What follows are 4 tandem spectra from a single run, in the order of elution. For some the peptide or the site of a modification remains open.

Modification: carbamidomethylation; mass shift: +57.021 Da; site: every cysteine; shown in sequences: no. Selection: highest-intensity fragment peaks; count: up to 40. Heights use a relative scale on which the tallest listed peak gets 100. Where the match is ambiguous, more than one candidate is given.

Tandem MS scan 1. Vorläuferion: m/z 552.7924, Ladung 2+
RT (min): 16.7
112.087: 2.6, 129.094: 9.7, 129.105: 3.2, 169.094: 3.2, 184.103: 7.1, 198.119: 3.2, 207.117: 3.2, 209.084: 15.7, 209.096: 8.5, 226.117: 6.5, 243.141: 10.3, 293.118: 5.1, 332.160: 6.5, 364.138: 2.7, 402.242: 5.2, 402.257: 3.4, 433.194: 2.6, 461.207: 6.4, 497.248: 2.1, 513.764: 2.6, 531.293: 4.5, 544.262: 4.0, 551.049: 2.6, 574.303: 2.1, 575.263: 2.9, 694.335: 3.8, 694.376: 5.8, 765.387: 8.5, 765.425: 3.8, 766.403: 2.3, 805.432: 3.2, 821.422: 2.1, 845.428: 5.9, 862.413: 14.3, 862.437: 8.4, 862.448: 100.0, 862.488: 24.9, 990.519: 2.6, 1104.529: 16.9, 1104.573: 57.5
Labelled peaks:
112.087  imm(R-17)
226.117  b2-17
243.141  b2
402.242  y3
531.293  y4
574.303  b5
694.335  y5
765.387  y6
845.428  y7-17
862.437  y7
990.519  y8
1104.573  parent
Proposed peptide: NKPAYEINR
Estimated probability: 90%
Molecular formula: C48H77N15O15
Monoisotopic mass: 1103.5724 Da
Mass error: -1.9 ppm
Protein match: Matrix Gla protein (Mgp, P19788)
Protein positions: 62-70

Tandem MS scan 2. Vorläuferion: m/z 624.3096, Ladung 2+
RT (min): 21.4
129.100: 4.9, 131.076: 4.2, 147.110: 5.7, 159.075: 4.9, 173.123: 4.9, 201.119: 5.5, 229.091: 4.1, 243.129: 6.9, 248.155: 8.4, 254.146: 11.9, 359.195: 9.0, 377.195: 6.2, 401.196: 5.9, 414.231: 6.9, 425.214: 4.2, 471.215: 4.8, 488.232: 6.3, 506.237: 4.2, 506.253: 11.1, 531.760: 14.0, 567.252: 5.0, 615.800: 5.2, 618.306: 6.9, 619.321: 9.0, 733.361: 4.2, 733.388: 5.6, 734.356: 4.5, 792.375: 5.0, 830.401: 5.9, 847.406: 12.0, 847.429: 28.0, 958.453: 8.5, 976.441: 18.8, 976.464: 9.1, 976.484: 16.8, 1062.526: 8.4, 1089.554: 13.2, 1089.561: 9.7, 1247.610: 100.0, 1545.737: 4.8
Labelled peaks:
129.100  y1-18
147.110  y1
159.075  b2
248.155  y2
254.146  b3-18
359.195  y3-18
377.195  y3
401.196  b4
471.215  internal LENN
488.232  y4-18
506.253  y4
615.800  parent-17^2+
619.321  y5
733.361  y6
830.401  y7-17
847.406  y7
958.453  y8-18
976.464  y8
1089.554  y9
Proposed peptide: ASLENNLEETK
Estimated probability: 99%
Molecular formula: C51H86N14O22
Monoisotopic mass: 1246.6041 Da
Mass error: +0.4 ppm
Protein match: Keratin, type I cytoskeletal 14 (Krt14, Q61781)
Protein positions: 359-369

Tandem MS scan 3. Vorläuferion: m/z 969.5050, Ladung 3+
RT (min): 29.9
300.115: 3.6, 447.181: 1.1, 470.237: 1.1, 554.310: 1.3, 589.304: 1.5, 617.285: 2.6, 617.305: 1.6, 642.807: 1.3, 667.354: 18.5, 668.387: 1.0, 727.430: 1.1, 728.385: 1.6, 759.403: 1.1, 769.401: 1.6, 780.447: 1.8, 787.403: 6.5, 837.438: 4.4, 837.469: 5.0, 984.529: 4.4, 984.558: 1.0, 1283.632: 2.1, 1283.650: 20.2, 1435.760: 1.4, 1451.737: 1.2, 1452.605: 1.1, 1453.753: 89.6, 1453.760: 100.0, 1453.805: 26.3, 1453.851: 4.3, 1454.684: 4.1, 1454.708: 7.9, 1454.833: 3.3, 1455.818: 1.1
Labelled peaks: nothing assigned
Proposed peptide: no confident match

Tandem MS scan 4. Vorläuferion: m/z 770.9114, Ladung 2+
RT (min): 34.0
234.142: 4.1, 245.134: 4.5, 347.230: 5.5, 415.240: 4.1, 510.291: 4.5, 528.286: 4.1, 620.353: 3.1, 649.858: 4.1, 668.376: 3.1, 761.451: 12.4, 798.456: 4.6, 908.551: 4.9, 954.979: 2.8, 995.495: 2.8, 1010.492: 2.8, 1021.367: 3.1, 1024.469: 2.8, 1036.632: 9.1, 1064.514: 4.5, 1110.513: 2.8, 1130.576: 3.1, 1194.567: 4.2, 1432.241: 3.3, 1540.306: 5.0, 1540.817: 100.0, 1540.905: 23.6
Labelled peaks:
234.142  y2
347.230  y3
510.291  y9-17^2+
761.451  y7
1024.469  b8
1036.632  y9
1130.576  b10-64
1194.567  b10
Proposed peptide: LEM[Oxidation]DKFPFVALSK
Estimated probability: 90%
Molecular formula: C72H113N15O20S
Monoisotopic mass: 1539.8007 Da
Mass error: +4.9 ppm

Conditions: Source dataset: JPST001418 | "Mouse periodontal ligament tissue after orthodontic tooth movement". The sample originates from Mus musculus. Sample details: strain: C57BL/6J; material: periodontal ligament, mesial side (compression); treatment: none (contralateral control molar); time: 14 days. Digested with trypsin. The mass spectrometer used for acquisition was TripleTOF 5600.